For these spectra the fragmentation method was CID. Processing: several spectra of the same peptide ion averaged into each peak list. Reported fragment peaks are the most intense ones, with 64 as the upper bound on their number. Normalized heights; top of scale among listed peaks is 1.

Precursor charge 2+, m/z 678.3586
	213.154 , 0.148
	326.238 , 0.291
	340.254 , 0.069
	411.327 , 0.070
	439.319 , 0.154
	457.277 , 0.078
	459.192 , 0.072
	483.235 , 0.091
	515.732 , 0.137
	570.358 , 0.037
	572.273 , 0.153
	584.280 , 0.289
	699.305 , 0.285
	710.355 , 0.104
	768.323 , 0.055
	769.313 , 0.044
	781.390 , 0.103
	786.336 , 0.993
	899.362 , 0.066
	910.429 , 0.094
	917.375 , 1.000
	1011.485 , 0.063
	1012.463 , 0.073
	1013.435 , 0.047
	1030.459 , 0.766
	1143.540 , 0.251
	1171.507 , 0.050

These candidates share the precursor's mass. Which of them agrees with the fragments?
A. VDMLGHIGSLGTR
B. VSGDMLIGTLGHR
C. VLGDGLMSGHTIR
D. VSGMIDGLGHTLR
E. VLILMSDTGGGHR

E - VLILMSDTGGGHR.

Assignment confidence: secure, 99%
Explained peaks: [(483.235, "y5"), (584.280, "y6"), (699.305, "y7"), (786.336, "y8"), (917.375, "y9"), (459.192, "y9(2+)"), (1030.459, "y10"), (515.732, "y10(2+)"), (1143.540, "y11"), (572.273, "y11(2+)"), (213.154, "b2"), (326.238, "b3"), (439.319, "b4"), (570.358, "b5"), (768.323, "y8-H2O"), (769.313, "y8-NH3"), (899.362, "y9-H2O"), (1013.435, "y10-NH3"), (411.327, "a4"), (340.254, "int. LIL")]